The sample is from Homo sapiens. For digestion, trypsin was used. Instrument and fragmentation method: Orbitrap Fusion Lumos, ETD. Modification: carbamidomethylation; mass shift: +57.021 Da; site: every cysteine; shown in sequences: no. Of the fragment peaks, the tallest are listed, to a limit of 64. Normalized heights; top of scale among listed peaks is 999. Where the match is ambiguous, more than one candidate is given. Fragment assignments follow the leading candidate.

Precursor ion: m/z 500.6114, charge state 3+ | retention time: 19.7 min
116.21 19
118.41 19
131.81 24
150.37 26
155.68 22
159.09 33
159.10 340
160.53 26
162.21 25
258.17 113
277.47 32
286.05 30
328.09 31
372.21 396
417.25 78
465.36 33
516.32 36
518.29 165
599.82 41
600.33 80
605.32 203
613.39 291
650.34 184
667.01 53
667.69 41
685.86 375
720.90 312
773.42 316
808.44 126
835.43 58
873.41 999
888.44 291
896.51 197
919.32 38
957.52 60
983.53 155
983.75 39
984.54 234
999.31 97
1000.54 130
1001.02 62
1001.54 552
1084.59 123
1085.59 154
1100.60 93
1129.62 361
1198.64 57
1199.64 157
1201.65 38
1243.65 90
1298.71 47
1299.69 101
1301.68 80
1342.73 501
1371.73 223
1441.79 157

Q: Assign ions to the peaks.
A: 1001.54 [c10], 1342.73 [c13], 372.21 [z3], 685.86 [z13 2+], 1129.62 [c11], 159.10 [z1], 773.42 [c8], 613.39 [z5], 888.44 [c9], 1371.73 [z13+H], 605.32 [c6], 896.51 [z8], 650.34 [z12 2+], 518.29 [c5], 1199.64 [z11+H], 983.53 [z9], 1085.59 [z10+H], 1084.59 [z10], 258.17 [z2], 1100.60 [y10], 1243.65 [c12], 417.25 [c4], 1198.64 [z11], 599.82 [z11 2+]

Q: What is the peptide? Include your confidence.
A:
* LATNTSAPDLKNVR - confident

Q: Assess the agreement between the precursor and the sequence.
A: Calculated m/z 500.6107 implies an error of +1.3 ppm.

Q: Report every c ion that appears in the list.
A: c4, c5, c6, c8, c9, c10, c11, c12 and c13.

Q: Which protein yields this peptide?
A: Microtubule-associated protein 4 (MAP4, P27816), residues 923 to 936.

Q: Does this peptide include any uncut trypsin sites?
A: After K11; 1 in total.